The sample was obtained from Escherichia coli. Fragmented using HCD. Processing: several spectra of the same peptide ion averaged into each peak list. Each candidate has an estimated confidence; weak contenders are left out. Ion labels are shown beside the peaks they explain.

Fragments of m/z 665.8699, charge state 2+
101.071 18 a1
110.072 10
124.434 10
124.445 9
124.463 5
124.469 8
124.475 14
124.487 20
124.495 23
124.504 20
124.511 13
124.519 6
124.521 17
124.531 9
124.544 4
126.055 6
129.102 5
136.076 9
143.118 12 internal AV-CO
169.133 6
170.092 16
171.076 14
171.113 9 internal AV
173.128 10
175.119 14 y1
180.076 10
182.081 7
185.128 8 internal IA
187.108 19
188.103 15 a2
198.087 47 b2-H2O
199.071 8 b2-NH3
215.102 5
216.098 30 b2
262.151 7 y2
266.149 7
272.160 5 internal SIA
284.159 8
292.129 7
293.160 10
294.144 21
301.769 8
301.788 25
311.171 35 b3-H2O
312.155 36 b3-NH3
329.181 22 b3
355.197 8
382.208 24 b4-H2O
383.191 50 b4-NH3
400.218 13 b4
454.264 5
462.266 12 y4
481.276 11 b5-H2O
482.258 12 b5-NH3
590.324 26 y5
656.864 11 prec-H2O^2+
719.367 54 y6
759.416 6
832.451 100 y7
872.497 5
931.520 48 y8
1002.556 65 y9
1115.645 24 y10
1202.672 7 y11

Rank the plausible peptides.
* QSIAVLEQSLSR - confident, 99%

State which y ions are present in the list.
y1, y2, y4, y5, y6, y7, y8, y9, y10 and y11.

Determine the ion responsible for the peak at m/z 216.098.
It is b2 at m/z 216.098: the first 2 residues (QS), charge 1+.

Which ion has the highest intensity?
mz=832.451; ion=y7; description=the last 7 residues (LEQSLSR), charge 1+

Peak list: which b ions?
b2, b3 and b4.